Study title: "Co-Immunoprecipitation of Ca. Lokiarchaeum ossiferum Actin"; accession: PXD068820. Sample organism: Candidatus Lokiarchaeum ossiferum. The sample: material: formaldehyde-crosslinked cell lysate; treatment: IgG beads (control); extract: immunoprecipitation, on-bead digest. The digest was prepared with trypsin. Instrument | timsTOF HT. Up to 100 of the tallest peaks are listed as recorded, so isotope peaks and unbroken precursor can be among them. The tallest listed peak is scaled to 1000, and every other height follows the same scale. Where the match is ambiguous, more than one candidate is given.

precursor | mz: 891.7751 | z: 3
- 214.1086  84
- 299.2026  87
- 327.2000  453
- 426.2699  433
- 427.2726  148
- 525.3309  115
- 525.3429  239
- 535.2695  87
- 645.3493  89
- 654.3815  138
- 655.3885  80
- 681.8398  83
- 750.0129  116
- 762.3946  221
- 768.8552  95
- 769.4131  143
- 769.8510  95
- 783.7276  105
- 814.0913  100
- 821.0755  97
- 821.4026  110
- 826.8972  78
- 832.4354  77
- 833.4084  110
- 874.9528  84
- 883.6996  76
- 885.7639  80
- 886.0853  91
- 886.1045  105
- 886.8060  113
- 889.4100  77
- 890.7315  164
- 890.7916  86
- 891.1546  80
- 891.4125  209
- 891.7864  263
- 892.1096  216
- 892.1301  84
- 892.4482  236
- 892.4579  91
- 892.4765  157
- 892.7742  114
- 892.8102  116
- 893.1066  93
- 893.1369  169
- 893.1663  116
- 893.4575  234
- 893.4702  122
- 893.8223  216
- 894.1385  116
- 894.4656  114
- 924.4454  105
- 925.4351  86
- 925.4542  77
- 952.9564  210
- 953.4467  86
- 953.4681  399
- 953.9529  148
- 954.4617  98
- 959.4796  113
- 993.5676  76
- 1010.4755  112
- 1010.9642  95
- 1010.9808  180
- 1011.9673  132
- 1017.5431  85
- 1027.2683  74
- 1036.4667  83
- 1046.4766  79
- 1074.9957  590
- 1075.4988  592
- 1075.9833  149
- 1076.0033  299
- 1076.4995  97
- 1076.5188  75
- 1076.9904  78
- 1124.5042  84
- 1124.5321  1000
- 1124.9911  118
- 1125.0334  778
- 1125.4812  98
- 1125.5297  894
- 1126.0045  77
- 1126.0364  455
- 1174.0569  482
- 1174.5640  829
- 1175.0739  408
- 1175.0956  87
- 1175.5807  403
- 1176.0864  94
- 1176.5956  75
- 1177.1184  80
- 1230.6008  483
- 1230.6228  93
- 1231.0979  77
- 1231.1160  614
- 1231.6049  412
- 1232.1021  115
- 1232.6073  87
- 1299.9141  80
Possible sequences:
- NVLVVEDGPTLTHGNMAYGAGM[+15.9949]IAAR | highly likely
Modifications: oxidation on M22; Formula: C114H185N33O37S2; Precursor error: -0.6 ppm; Explained intensity: 56%; Bond coverage: 10 of 25; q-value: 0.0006; Protein: GTPase (NEF87_004676, A0ABY6I0P9); Position in protein: 322-347; Species: Candidatus Lokiarchaeum; Measured neutral mass: 2672.303 Da
Interpreted peaks: 299.2026 is a3 | 327.2000 is b3 | 426.2699 is b4 | 427.2726 is b4 iso1 | 525.3429 is b5 | 654.3815 is b6 | 655.3885 is b6 iso1 | 762.3946 is y8 | 768.8552 is y15 2+ | 769.4131 is b7 | 874.9528 is b17 2+ | 885.7639 is precursor-H2O 3+ | 886.0853 is precursor-NH3 3+ | 886.1045 is precursor-H2O 3+ iso1 | 892.4482 is y18-CH4SO 2+ | 924.4454 is y18 2+ | 952.9564 is y19 2+ | 1010.4755 is y20 2+ | 1010.9808 is y20 2+ iso1 | 1011.9673 is b20-NH3 2+ | 1074.9957 is y21 2+ | 1075.4988 is y21 2+ iso1 | 1076.0033 is y21 2+ iso2 | 1076.4995 is y21 2+ iso3 | 1124.5321 is y22 2+ | 1125.0334 is y22 2+ iso1 | 1125.5297 is y22 2+ iso2 | 1126.0364 is y22 2+ iso3 | 1174.0569 is y23 2+ | 1174.5640 is y23 2+ iso1 | 1175.0739 is y23 2+ iso2 | 1175.5807 is y23 2+ iso3 | 1230.6008 is y24 2+ | 1231.0979 is y24 2+ iso1